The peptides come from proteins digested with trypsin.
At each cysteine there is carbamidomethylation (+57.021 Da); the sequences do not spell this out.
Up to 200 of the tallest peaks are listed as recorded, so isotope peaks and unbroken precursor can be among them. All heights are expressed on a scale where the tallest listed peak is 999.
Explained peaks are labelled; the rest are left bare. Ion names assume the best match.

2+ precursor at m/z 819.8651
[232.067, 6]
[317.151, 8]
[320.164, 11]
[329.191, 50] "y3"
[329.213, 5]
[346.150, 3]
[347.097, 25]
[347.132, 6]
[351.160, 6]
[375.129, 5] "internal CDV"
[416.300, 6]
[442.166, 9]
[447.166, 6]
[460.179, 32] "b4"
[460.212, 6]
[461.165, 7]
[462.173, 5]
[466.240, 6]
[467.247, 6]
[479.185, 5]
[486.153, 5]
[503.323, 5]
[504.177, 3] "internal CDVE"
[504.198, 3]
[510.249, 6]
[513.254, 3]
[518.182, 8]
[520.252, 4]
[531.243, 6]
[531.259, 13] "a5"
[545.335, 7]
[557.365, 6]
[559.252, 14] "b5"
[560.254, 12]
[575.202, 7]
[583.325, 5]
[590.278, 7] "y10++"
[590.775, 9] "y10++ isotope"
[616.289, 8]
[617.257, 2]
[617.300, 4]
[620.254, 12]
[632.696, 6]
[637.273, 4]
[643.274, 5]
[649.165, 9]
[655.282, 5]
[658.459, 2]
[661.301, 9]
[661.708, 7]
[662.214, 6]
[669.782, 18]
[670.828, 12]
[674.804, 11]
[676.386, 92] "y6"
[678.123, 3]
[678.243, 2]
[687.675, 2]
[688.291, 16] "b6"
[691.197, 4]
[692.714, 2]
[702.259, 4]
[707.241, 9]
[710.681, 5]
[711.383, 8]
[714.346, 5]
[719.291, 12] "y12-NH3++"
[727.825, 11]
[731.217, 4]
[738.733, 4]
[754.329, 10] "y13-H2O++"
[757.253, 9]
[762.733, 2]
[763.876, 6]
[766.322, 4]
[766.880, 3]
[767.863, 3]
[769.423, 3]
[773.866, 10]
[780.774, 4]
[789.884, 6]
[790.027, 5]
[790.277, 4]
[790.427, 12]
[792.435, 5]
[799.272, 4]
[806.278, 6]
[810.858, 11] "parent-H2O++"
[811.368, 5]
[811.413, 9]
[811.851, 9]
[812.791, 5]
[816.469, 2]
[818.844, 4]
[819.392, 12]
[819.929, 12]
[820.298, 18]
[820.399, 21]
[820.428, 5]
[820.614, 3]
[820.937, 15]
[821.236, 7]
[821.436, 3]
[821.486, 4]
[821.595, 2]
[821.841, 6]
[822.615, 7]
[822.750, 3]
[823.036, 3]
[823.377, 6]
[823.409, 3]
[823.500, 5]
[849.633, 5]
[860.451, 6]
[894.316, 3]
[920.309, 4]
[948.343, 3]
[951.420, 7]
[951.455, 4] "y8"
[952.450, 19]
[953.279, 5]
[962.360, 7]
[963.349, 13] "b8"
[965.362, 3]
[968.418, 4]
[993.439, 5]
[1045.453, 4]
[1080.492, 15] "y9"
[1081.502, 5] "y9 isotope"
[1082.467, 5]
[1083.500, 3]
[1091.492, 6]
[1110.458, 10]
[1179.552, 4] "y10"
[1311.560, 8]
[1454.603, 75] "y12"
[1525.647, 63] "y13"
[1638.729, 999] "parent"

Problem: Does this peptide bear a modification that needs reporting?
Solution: Yes, deamidation on N8.

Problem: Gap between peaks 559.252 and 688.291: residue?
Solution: The spacing comes out at 129.039. That corresponds to glutamate (E), residue mass 129.043.

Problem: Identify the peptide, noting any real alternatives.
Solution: IACDVECN[Deamidated]PLHGPR
Posterior probability: 0.90

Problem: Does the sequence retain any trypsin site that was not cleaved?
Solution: The peptide contains none.